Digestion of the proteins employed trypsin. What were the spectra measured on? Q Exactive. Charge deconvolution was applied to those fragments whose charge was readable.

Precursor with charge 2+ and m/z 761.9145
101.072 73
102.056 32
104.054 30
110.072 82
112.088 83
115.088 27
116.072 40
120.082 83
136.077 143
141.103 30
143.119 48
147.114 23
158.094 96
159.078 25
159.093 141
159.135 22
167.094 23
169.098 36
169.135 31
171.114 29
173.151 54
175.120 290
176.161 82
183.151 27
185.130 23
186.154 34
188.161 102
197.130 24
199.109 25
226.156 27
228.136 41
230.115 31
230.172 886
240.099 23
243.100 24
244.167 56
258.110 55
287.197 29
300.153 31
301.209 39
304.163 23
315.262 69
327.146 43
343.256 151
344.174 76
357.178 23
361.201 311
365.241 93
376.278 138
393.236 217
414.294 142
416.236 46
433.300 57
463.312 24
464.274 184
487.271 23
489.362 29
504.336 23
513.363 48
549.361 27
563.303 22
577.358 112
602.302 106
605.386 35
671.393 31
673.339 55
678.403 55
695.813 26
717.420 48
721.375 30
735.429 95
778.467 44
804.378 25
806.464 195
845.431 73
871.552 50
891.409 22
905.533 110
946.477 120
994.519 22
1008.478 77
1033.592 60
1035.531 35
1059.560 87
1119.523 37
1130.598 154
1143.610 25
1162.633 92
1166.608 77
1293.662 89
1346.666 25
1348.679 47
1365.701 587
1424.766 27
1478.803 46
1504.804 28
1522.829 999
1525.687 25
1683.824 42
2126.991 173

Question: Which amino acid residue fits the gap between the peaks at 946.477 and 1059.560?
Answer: For a gap of 113.083, the match is leucine or isoleucine (L/I), with residue mass 113.084.

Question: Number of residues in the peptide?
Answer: It has 11 residues.

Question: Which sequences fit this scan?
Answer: (tmt)-YALTGAVQEWR - high

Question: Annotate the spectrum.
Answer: p at 1522.83; intact tag at 230.17; y2 at 361.20; y1 at 175.12; b1 at 393.24; b6 at 806.46; b2 at 464.27; y10 at 1130.60; imm Y at 136.08; imm W at 159.09; y8 at 946.48; b3 at 577.36; b7 at 905.53; y1-NH3 at 158.09; b5 at 735.43; a1 at 365.24; b9 at 1162.63; y9 at 1059.56; imm R-NH3 at 112.09; y2-NH3 at 344.17; y7 at 845.43; imm Q at 101.07; b8 at 1033.59; b4 at 678.40; b5-H2O at 717.42; a6 at 778.47; GAV internal at 228.14; imm E at 102.06; TGA internal at 230.12; a3 at 549.36; VQE internal at 357.18

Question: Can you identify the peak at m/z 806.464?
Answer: The peak at m/z 806.464 comes from b6, that is, the first 6 residues (YALTGA), charge 1+.

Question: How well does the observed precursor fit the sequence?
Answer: The mass error is +0.1 ppm, as the calculated m/z is 761.9144.